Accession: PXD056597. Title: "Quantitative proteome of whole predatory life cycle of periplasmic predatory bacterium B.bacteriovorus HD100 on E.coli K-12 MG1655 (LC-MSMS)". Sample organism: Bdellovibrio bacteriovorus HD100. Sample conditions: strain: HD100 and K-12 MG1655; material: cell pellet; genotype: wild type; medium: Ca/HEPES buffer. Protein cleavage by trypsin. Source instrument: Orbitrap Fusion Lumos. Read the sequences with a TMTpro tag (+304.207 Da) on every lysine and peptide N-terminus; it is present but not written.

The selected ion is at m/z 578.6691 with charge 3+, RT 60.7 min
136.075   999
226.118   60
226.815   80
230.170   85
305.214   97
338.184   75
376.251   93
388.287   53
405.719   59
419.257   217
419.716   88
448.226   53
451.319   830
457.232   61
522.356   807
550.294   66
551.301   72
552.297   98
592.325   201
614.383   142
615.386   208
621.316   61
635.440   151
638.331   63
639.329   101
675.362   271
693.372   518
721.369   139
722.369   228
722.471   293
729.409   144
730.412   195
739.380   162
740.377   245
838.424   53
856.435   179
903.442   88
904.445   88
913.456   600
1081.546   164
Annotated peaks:
451.319  y1 +K
522.356  y2 +A
635.440  y3 +L
722.471  y4 +S
376.251  b1 +A
592.325  b3 +SE
693.372  b4 +T
856.435  b5 +Y
913.456  b6 +G
675.362  b4-H2O
838.424  b5-H2O
1081.546  b8-H2O
136.075  immonium Y
305.214  tag ion
Top candidate: ASETYGVSLAK [99%]
PTMs: only the fixed ones
Intensity explained: 64%
Bond coverage: 9 of 10
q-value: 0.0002
From protein: Universal stress protein (Bd3193, Q6MIG5)